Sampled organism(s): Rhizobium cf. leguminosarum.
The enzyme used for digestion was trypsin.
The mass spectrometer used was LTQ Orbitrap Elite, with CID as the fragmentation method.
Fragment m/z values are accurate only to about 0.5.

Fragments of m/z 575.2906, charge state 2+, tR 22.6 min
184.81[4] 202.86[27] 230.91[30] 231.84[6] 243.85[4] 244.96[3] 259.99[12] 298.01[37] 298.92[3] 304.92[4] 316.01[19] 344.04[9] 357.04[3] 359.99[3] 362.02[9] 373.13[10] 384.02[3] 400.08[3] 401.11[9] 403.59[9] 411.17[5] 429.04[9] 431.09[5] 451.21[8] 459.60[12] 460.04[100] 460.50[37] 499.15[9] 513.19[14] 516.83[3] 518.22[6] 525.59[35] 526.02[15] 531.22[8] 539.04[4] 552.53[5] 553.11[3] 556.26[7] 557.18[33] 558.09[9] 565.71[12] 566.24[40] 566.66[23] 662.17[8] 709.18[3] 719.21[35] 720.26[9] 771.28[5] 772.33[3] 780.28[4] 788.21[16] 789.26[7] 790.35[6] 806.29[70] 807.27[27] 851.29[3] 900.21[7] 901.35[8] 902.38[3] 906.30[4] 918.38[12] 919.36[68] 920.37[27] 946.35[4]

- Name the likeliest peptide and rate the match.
  VMISGYHGTGK
Assignment confidence: secure, 99%
Could also be: none in contention

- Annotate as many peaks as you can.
  202.86	a2
230.91	b2
304.92	y3
316.01	a3
344.04	b3
362.02	y4
403.59	y8++
431.09	b4
451.21	y9-H2O++
460.04	y9++
499.15	y5
525.59	y10++
566.24	precursor-H2O++
662.17	y6
719.21	y7
720.26	y7 13C
788.21	b7
806.29	y8
807.27	y8 13C
901.35	y9-H2O
919.36	y9
920.37	y9 13C
946.35	b9

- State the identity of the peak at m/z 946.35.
  You are looking at b9 at m/z 946.35, which corresponds to the first 9 residues (VMISGYHGT), charge 1+.

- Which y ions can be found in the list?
  y3, y4, y5, y6, y7, y8, y9 and y10.

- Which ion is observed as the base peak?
  Peak at m/z 460.04, assigned y9++: the last 9 residues (ISGYHGTGK), charge 2+.